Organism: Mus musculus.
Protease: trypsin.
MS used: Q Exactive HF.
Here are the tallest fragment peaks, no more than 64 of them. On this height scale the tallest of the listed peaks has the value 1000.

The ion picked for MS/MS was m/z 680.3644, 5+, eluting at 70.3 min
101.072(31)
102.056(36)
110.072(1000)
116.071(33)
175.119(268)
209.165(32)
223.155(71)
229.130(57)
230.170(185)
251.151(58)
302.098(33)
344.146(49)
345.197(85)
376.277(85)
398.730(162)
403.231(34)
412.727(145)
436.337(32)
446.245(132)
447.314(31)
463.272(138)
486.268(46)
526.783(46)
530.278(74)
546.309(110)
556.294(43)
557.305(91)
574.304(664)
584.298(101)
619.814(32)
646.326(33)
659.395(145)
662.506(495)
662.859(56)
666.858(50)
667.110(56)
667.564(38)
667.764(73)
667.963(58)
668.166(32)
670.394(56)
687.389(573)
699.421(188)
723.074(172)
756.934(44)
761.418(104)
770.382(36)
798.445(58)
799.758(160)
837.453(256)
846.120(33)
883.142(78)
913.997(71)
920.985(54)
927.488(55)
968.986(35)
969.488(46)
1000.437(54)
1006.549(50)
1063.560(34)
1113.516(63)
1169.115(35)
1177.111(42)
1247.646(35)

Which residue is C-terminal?
It is arginine (R).

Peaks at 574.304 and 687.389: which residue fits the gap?
Difference 113.085, in line with leucine or isoleucine (L/I) (residue mass 113.084).

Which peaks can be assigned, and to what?
immonium Q at 101.07 | immonium E at 102.06 | immonium H at 110.07 | y(1)+ at 175.12 | internal-LH-CO at 223.16 | whole tag at 230.17 | internal-LH at 251.15 | internal-DDA at 302.10 | internal-LDD at 344.15 | b(1)+ at 345.20 | y(3)+ at 403.23 | b(5)++ at 412.73 | b(2)+ at 446.25 | y(4)-CH4SO+ at 486.27 | b(7)++ at 526.78 | a(3)+ at 546.31 | b(3)-H2O+ at 556.29 | y(5)-CH4SO+ at 557.31 | b(3)+ at 574.30 | b(8)++ at 584.30 | b(9)++ at 619.81 | b(15)+++ at 646.33 | a(4)+ at 659.40 | p-CH4SO^5 at 667.56 | p-CH4SO^5 M+1 at 667.76 | p-CH4SO^5 M+2 at 667.96 | p-CH4SO^5 M+3 at 668.17 | y(6)-CH4SO+ at 670.39 | b(4)+ at 687.39 | y(7)-CH4SO+ at 798.45 | b(18)+++ at 846.12 | y(8)-CH4SO+ at 927.49 | b(15)++ at 968.99 | b(15)++ M+1 at 969.49

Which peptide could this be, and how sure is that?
{"[TMT6plex]-DTQLHLDDALRGQEDLK[TMT6plex]EQLAM[Oxidation]VER": 0.99}

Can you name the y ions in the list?
y1 and y3.

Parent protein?
Myosin-2 (Myh2, G3UW82), residues 1659 to 1683; number of other genes with the same peptide: 1.